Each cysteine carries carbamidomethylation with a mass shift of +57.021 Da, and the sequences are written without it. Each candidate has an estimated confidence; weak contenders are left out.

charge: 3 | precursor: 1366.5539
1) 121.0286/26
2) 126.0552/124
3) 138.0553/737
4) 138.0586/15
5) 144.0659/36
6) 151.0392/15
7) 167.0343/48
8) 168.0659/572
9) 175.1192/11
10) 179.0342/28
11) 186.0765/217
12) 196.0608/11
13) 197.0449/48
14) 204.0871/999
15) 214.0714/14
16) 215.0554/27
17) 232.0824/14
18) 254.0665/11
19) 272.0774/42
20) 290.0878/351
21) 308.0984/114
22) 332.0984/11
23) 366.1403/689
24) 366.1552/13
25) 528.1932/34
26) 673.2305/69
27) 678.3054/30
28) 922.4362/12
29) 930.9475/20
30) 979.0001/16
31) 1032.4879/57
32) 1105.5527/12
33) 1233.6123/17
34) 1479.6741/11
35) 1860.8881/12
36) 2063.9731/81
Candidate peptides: unassigned
Precursor neutral mass: 4096.640 Da

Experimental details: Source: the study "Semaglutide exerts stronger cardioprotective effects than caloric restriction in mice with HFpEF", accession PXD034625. Taxon: Mus musculus. Sample conditions: material: blood plasma. Peptides were generated by digestion with trypsin. The method of fragmentation was HCD.